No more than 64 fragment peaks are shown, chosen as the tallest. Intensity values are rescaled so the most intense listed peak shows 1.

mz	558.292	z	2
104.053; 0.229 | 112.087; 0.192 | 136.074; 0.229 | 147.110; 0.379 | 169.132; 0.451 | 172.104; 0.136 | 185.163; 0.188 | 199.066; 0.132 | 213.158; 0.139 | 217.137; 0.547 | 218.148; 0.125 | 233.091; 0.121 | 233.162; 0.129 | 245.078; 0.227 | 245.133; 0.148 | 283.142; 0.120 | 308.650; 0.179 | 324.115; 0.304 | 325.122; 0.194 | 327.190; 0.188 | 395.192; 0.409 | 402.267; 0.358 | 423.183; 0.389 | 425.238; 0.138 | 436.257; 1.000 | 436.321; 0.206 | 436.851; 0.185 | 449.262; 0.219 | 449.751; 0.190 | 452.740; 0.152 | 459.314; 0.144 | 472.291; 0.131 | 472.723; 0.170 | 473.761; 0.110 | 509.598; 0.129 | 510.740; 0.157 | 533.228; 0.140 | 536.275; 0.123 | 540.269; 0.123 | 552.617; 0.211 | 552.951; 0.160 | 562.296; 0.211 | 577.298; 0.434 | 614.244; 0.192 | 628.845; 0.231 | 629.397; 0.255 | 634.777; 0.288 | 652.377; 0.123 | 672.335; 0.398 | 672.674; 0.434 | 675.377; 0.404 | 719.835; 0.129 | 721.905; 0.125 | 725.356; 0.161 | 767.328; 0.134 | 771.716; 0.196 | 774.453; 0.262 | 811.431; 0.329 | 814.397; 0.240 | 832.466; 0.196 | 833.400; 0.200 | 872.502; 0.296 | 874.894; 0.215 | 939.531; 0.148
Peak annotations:
| m/z | ion |
|---|---|
| 147.11 | y1 +K |
| 218.15 | y2 +A |
| 402.27 | y4 +AL |
| 562.30 | y5 +C(+57.02) |
| 675.38 | y6 +L |
| 774.45 | y7 +V |
| 436.26 | y8^2 +P |
| 245.08 | b2 +ED |
| 324.12 | b3-H2O |
| 423.18 | b4-H2O |
| 536.28 | b5-H2O |
| 767.33 | b7-H2O |
| 425.24 | int. DPVL |
Possible identities:
* EDPVLC(+57.02)ALAK - very strong
Modifications: carbamidomethylation on C6
Peptide ends: one end was not made by the enzyme

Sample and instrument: Taxonomy: Homo sapiens. Sample conditions: strain: HepaRG; material: differentiated HepaRG cells. Proteins were cut into peptides with trypsin. Instrument: 6550 iFunnel Q-TOF LC/MS.